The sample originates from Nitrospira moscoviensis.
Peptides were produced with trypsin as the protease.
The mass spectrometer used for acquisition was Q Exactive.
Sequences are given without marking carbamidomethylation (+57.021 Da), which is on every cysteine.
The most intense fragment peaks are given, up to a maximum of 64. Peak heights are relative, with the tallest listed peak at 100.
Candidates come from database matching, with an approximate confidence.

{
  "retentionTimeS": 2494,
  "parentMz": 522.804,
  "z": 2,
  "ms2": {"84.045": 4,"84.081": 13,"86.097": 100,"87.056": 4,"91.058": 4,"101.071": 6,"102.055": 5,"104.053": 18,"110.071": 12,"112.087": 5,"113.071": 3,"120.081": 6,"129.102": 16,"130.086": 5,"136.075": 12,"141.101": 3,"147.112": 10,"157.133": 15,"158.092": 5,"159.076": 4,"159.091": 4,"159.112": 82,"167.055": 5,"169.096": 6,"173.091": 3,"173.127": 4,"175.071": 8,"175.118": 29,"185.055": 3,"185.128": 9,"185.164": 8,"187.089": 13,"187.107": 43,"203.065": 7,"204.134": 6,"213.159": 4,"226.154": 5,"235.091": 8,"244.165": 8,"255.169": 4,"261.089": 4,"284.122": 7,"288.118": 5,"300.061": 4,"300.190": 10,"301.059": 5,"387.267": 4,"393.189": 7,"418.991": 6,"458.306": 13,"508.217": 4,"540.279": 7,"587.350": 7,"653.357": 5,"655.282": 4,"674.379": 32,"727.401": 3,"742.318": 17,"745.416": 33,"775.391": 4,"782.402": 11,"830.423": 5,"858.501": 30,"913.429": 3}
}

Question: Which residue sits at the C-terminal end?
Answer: R = arginine.

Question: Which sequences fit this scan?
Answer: SVLASEALVR
Reliability: confident

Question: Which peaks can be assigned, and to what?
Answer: y_1 = 175.118 | y_3 = 387.267 | y_4 = 458.306 | y_5 = 587.350 | y_6 = 674.379 | y_7 = 745.416 | y_8 = 858.501 | b_2 = 187.107 | b_3 = 300.190 | y_1-NH3 = 158.092 | y_7-H2O = 727.401 | b_2-H2O = 169.096 | a_2 = 159.112 | int. LA-CO = 157.133 | int. AS = 159.076 | int. LA = 185.128 | int. VL-CO = 185.164 | int. VL = 213.159 | int. ASE = 288.118 | imm E-H2O = 84.045 | imm L/I = 86.097 | imm E = 102.055 | imm R-NH3 = 112.087

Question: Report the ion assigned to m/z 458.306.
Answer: mz=458.306; ion=y_4; description=the last 4 residues (ALVR), charge 1+

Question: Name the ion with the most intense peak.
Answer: Ion imm L/I is the peak at m/z 86.097: the immonium ion of leucine or isoleucine.

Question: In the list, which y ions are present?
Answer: y1, y3, y4, y5, y6, y7 and y8.

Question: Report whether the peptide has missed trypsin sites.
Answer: No missed sites.